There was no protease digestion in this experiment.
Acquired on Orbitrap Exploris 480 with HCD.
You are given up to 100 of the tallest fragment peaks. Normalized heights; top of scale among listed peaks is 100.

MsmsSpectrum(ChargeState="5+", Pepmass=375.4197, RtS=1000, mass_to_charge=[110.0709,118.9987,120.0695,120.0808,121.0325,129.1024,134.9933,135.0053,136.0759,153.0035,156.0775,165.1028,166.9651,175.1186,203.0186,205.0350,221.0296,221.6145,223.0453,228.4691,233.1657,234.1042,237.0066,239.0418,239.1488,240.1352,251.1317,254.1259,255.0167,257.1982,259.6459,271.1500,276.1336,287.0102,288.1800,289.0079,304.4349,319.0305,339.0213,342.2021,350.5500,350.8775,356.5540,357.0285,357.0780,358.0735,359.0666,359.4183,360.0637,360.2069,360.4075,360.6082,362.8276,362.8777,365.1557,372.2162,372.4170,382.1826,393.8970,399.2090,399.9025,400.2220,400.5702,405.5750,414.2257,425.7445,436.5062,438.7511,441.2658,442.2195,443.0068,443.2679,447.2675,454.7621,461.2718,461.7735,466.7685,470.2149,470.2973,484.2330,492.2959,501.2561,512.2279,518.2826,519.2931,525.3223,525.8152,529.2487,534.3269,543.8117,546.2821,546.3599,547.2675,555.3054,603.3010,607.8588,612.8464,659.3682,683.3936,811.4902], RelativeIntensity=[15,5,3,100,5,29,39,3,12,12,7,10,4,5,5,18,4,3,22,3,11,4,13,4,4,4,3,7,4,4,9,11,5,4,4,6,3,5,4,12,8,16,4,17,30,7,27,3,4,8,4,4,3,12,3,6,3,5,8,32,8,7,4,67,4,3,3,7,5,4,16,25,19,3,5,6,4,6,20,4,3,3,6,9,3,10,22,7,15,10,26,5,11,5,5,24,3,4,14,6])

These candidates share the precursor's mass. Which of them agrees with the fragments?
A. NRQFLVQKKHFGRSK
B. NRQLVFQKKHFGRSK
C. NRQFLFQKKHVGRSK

Final answer: C, NRQFLFQKKHVGRSK. Matched b and y ions stand at 9 for A, 4 for B and 16 for C.

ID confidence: 99%
Fragment annotation: y4 447.2675, y6 683.3936, y6++ 342.2021, y6+++ 228.4691, y7 811.4902, y8++ 470.2973, y9++ 534.3269, y9+++ 356.5540, y10++ 607.8588, y10+++ 405.5750, y11+++ 443.2679, y12+++ 492.2959, b2 271.1500, b3 399.2090, b4 546.2821, b5 659.3682, y1-H2O 129.1024, y8-NH3++ 461.7735, y9-H2O++ 525.3223, y9-NH3++ 525.8152, b2-NH3 254.1259, b3-NH3 382.1826, b4-NH3 529.2487, a4 518.2826, internal KK 257.1982, internal QF 276.1336, Imm-H 110.0709, Imm-F 120.0808